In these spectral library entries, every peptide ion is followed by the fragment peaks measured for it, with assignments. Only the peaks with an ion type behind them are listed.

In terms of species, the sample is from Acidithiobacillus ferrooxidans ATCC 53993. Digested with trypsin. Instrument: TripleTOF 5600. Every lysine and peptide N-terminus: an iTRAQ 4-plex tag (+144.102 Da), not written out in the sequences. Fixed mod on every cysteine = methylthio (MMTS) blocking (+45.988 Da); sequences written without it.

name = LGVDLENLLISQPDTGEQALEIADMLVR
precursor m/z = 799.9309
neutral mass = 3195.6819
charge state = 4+
(102.055 24) (imm. E)
(175.115 67) (y1)
(187.071 23) (internal GE)
(213.086 64) (internal PD)
(245.132 27) (internal ML)
(257.159 53) (y2-17)
(258.191 31) (b1)
(274.187 43) (y2)
(288.120 33) (internal TGE)
(314.135 61) (internal PDT)
(315.133 26) (internal GEQ)
(315.217 27) (b2)
(318.115 51) (internal ADM)
(360.161 29) (internal DML)
(370.247 27) (y3-17)
(371.159 29) (internal PDTG)
(386.289 59) (a3)
(387.272 48) (y3)
(414.285 152) (b3)
(431.199 44) (internal IADM)
(472.205 57) (internal DLEN)
(500.197 92) (internal PDTGE)
(518.309 316) (y4)
(529.310 609) (b4)
(614.398 45) (a5)
(616.311 28) (y5-17)
(628.258 102) (internal PDTGEQ)
(633.340 172) (y5)
(642.394 305) (b5)
(686.376 29) (y6-18)
(704.378 313) (y6)
(743.442 57) (a6)
(771.441 462) (b6)
(817.457 334) (y7)
(857.490 83) (a7)
(867.479 40) (b7-18)
(868.468 27) (b7-17)
(885.485 999) (b7)
(928.493 61) (y8-18)
(946.506 373) (y8)
(998.565 523) (b8)
(1059.592 229) (y9)
(1094.623 35) (b9-17)
(1111.659 238) (b9)
(1130.634 194) (y10)
(1224.721 53) (b10)
(1240.664 34) (y11-18)
(1241.668 43) (y11-17)
(1258.692 94) (y11)
(1293.760 33) (b11-18)
(1387.738 39) (y12)
(1444.748 73) (y13)
(1545.821 59) (y14)
(1660.834 33) (y15)
(1757.895 82) (y16)
END
How sure: 0.99

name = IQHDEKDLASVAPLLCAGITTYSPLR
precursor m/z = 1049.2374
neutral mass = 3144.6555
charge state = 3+
(211.143 157) (internal PL)
(230.198 63) (a1)
(258.192 76) (b1)
(368.226 111) (y3-17)
(385.253 108) (y3)
(386.251 132) (b2)
(472.279 147) (y4)
(520.301 86) (b6^2+)
(634.343 277) (b8^2+)
(638.346 248) (b4)
(669.861 270) (b9^2+)
(718.365 65) (y13-18^2+)
(753.921 179) (b11-18^2+)
(762.922 111) (b11^2+)
(767.389 151) (b5)
(798.443 271) (b12^2+)
(820.415 68) (y7-17)
(837.449 286) (y7)
(950.513 159) (y8)
(1007.556 473) (y9)
(1034.546 96) (b16^2+)
(1039.564 154) (b6)
(1078.597 381) (y10)
(1154.601 413) (b7)
(1227.596 756) (y11)
(1249.660 68) (b8-18)
(1267.695 94) (b8)
(1310.729 92) (a9)
(1338.722 130) (b9)
(1340.690 362) (y12)
(1380.722 63) (y24^2+)
(1407.750 490) (b10-18)
(1425.759 510) (b10)
(1453.751 215) (y13)
(1477.766 127) (b25-17^2+)
(1506.796 196) (b11-18)
(1532.811 71) (y14-18)
(1550.825 999) (y14)
(1595.856 245) (b12)
(1621.836 348) (y15)
(1692.911 86) (b13)
END
How sure: 0.99